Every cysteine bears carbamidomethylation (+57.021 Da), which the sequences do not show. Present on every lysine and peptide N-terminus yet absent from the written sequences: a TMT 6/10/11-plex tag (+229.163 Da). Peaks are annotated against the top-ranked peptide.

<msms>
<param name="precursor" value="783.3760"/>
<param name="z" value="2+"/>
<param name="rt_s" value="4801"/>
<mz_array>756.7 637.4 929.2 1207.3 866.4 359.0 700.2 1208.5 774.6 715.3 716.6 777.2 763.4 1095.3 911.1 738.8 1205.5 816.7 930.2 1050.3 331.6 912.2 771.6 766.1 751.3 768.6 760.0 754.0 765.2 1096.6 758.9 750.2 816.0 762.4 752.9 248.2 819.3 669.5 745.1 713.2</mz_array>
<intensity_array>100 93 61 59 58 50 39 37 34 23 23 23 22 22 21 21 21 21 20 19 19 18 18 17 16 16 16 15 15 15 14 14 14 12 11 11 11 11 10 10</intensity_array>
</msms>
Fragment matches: 637.4 is y4, 866.4 is y6 +ND, 1207.3 is y9 +PED, 359.0 is b1 +E, 700.2 is b4 +PED, 929.2 is b6 +ND, 1205.5 is b8 +YL, 774.6 is precursor-H2O++, 930.2 is b6 isotope, 1208.5 is y9 isotope
Likeliest peptide: EPEDNDYLWR (90%)
Calculated mass: 1564.7361 Da | Cleavages seen: 4 of 9 | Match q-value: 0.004 | Source protein: Anion exchange protein (Slc4a4, E9Q8N8) | Residues: 1077-1086 | Organism: Mus musculus | Measured neutral mass: 1564.737 Da | Residues the ladder does not order: P2-D4, N5-D6, Y7-L8, W9-R10

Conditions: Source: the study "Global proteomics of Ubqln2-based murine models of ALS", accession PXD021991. Species listed for the study: Homo sapiens and Mus musculus. Conditions of this sample: material: hippocampus; tmt channels: Ubqln2 knockout and wild type littermates mixed; method: TMT10-plex SPS-MS3, Orbitrap Fusion; fraction: 5. Digestion enzyme: trypsin. Fragmentation technique: CID. Fragment masses are of low resolution, good to about 0.5 m/z.